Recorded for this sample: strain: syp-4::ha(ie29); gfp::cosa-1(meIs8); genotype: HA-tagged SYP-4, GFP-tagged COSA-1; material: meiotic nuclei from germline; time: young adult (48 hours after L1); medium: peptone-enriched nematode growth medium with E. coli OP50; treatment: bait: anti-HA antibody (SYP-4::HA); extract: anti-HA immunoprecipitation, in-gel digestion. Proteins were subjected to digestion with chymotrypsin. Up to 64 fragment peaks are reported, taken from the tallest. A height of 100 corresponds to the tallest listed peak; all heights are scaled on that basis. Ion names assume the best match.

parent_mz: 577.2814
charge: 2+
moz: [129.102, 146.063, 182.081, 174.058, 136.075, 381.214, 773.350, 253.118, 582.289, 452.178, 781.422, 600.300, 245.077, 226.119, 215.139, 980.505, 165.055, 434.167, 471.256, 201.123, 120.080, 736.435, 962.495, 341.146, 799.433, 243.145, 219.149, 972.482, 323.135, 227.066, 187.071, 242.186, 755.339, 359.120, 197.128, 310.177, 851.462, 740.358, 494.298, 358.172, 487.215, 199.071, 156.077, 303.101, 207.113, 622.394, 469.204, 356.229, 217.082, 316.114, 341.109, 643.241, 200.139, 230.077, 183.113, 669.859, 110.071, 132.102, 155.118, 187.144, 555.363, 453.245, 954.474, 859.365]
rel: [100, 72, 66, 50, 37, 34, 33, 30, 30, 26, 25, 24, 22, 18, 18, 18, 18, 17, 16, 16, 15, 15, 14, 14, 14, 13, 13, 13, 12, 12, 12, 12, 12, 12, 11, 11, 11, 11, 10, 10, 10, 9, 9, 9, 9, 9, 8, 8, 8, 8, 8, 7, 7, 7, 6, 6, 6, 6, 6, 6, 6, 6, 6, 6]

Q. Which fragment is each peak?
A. {"182.081": "y(1)", "253.118": "y(2)", "381.214": "y(3)", "494.298": "y(4)", "622.394": "y(5)", "736.435": "y(6)", "851.462": "y(7)", "980.505": "y(8)", "174.058": "b(1)", "303.101": "b(2)", "773.350": "b(6)", "972.482": "b(8)", "962.495": "y(8)-H2O", "643.241": "b(5)-NH3", "755.339": "b(6)-H2O", "954.474": "b(8)-H2O", "146.063": "a(1)", "200.139": "internal KA", "217.082": "internal ED-CO", "227.066": "internal ED-H2O", "230.077": "internal DN", "242.186": "internal KI", "243.145": "internal NK", "245.077": "internal ED", "341.109": "internal EDN-H2O", "356.229": "internal NKI", "358.172": "internal DNK", "359.120": "internal EDN", "471.256": "internal DNKI", "487.215": "internal EDNK", "136.075": "Imm-Y"}

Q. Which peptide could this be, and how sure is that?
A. [Acetyl]-MEDNKIKAY
Confidence in the match: 99%

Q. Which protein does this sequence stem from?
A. Nematode cuticle collagen N-terminal domain-containing protein (col-122, Q22183), residues 1 to 9.